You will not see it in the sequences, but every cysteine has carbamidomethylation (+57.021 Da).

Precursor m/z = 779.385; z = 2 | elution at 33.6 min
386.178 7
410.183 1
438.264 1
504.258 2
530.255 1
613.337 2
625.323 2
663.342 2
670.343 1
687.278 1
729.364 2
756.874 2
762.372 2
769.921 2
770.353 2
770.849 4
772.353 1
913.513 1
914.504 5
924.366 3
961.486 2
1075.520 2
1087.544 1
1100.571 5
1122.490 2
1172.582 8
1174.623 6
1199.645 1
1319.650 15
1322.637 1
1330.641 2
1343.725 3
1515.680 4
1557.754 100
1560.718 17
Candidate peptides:
#1 THFPNPDDILNFK 90%
Modified residues: none
Chemical formula: C72H104N18O21
Fragment ions: 961.486 is y8, 1172.582 is y10, 1319.650 is y11, 386.178 is b3

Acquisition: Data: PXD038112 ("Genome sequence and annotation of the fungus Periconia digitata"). The sample is from Periconia digitata. Sample conditions: strain: Y3 (CNCM I-4278); material: mycelium. Protein cleavage by trypsin. MS used: timsTOF Pro.